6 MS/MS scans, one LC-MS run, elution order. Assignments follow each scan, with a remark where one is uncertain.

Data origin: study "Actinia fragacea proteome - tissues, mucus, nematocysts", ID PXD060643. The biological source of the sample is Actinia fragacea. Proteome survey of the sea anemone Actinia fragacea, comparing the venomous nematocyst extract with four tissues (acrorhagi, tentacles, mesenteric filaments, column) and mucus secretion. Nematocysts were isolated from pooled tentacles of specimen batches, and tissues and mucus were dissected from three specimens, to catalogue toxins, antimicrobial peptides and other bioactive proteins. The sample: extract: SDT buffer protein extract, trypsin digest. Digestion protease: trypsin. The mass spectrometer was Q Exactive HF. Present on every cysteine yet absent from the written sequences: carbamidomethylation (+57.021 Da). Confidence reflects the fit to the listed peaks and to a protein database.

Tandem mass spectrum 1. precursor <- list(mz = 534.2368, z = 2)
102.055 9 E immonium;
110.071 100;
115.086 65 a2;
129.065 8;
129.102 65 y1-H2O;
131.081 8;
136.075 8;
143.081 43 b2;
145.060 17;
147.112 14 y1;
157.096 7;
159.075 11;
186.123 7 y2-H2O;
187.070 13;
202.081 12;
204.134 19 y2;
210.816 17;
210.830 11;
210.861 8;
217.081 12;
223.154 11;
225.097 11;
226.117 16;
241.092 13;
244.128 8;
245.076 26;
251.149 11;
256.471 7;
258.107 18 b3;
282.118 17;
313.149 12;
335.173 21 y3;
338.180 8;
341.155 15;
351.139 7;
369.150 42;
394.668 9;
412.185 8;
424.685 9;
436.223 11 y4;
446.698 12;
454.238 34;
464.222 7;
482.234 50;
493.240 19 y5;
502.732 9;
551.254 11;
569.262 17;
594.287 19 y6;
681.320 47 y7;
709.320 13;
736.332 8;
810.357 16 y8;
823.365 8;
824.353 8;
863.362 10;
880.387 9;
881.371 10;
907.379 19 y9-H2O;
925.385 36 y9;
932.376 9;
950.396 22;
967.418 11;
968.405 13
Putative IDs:
1. AADESTGTMGK: 99%
Molecular formula: C41H70N12O19S
Error: -1.0 ppm
Cleavage: one end was not made by the enzyme

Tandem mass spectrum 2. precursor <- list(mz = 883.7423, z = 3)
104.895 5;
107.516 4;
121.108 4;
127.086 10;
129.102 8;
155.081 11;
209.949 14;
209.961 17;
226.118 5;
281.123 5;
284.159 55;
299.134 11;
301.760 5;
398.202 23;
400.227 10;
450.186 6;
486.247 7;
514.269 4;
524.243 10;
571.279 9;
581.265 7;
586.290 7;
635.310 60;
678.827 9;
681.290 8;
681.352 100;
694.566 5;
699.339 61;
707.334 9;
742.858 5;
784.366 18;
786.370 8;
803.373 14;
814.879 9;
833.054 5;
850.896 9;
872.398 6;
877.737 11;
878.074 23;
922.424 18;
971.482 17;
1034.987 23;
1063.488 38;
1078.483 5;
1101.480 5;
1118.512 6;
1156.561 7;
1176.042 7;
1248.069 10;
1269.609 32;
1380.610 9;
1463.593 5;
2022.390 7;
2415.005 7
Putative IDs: unidentified

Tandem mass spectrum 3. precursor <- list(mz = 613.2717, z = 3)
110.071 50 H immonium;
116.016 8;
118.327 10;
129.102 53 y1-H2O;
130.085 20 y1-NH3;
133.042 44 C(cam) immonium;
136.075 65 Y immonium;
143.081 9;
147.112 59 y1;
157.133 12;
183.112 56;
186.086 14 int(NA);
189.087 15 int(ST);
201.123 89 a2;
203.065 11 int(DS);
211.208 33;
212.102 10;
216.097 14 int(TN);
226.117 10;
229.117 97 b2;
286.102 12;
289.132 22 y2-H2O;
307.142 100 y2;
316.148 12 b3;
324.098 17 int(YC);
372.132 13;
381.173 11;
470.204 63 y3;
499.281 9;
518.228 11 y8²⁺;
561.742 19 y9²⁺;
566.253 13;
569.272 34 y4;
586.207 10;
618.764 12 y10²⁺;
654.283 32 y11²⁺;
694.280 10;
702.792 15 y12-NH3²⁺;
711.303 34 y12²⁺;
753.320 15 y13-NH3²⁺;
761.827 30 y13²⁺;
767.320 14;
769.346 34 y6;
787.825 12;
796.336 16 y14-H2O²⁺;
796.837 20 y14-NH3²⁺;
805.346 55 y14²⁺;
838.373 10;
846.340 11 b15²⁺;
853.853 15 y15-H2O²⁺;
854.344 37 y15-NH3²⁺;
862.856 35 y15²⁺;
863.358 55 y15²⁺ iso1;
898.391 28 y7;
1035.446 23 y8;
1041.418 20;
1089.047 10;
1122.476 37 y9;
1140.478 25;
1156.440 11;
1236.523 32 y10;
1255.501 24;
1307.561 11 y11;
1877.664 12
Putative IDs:
1. LDSTNANSHEGE[+14.0157]VYCK: 80%
2. LDSTNANSHE[+14.0157]GEVYCK: 5%
The doubt is over which residue is modified.

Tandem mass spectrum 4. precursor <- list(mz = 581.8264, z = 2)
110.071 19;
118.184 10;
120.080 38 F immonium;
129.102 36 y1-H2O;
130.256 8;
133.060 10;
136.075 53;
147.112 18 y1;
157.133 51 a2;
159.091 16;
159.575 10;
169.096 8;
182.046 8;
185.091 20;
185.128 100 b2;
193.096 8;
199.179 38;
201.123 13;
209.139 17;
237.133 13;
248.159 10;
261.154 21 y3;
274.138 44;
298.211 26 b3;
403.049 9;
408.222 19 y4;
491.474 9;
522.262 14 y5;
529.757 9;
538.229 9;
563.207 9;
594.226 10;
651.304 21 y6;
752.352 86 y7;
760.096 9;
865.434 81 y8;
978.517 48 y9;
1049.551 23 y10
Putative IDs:
1. IAILTENFGGK: 99%
Molecular formula: C53H87N13O16
Error: -1.0 ppm
Cleavage: one end was not made by the enzyme

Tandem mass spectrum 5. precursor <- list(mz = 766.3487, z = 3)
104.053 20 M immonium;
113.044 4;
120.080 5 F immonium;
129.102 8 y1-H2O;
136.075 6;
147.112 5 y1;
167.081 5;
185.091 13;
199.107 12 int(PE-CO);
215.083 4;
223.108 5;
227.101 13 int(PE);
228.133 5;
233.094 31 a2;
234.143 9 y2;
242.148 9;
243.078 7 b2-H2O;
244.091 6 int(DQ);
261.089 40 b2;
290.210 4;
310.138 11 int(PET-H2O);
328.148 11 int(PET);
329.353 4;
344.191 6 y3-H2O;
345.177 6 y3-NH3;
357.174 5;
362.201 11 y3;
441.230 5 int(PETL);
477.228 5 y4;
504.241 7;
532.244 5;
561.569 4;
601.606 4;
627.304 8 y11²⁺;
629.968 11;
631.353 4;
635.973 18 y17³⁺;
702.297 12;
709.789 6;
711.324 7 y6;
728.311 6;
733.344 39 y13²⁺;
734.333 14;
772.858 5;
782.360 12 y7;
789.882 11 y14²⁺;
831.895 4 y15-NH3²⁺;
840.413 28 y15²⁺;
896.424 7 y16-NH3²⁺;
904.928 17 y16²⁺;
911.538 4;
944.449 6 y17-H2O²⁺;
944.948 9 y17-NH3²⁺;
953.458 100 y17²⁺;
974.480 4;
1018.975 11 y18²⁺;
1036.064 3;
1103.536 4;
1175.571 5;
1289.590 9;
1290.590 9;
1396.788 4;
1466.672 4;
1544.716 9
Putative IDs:
1. EMMPETLPDRSEVASFDQSK: 90%
Molecular formula: C96H153N25O36S2
Error: -4.7 ppm
Cleavage: one end was not made by the enzyme

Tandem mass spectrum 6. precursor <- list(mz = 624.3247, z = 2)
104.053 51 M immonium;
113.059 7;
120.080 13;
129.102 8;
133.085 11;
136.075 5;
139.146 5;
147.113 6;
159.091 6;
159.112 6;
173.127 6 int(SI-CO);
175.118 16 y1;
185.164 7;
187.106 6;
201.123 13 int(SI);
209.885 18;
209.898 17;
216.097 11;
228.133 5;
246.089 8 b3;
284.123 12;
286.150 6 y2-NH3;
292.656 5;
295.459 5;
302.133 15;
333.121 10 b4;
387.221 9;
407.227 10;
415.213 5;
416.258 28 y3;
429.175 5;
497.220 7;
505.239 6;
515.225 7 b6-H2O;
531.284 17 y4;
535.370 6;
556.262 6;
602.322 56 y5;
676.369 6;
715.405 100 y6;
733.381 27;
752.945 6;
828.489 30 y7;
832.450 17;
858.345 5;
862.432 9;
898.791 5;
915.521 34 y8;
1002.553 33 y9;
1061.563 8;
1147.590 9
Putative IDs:
1. GGMSSIIAN[+0.9840]LQR: 98%
Molecular formula: C51H90N16O18S
Error: +0.7 ppm